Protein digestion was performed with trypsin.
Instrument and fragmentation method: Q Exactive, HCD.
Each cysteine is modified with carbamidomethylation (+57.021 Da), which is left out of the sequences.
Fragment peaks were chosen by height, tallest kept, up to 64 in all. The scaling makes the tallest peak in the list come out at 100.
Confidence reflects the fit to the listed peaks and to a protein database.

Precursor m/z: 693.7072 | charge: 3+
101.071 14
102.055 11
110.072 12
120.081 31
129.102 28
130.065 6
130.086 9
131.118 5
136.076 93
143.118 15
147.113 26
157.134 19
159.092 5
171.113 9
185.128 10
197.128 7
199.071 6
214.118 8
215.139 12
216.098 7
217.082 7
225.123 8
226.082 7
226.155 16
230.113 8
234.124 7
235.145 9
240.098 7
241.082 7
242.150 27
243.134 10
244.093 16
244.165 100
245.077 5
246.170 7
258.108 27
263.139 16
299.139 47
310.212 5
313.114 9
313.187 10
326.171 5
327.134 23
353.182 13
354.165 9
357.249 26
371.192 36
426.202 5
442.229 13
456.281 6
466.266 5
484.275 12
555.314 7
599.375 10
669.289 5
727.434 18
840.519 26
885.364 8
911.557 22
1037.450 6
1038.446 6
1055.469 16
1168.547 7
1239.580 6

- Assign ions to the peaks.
  m/z 147.113: y1 +K
m/z 244.165: y2 +P
m/z 357.249: y3 +L
m/z 599.375: y5 +EL
m/z 727.434: y6 +Q
m/z 840.519: y7 +L
m/z 911.557: y8 +A
m/z 456.281: y8(2+)
m/z 327.134: b2 +YY
m/z 426.202: b3 +V
m/z 669.289: b5 +NE
m/z 885.364: b7 +SE
m/z 1055.469: b9 +LG
m/z 1168.547: b10 +I
m/z 1239.580: b11 +A
m/z 129.102: y1-18
m/z 130.086: y1-17
m/z 226.155: y2-18
m/z 1037.450: b9-18
m/z 1038.446: b9-17
m/z 299.139: a2
m/z 143.118: LG-28 internal
m/z 157.134: IA-28 internal
m/z 171.113: LG internal
m/z 185.128: IA internal
m/z 199.071: ES-18 internal
m/z 214.118: VN internal
m/z 215.139: EL-28 internal
m/z 216.098: NE-28 internal
m/z 217.082: ES internal
m/z 225.123: EL-18 internal
m/z 226.082: NE-18 internal
m/z 230.113: QE-28 internal
m/z 235.145: YV-28 internal
m/z 240.098: QE-18 internal
m/z 242.150: LQ internal
m/z 243.134: EL internal
m/z 244.093: NE internal
m/z 258.108: QE internal
m/z 263.139: YV internal
m/z 313.187: ALQ internal
m/z 353.182: LQE-18 internal
m/z 371.192: LQE internal
m/z 442.229: ALQE internal
m/z 484.275: LQEL internal
m/z 101.071: immonium Q
m/z 102.055: immonium E
m/z 136.076: immonium Y

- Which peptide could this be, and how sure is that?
  - YYVNESELGIALQELLPK (0.99)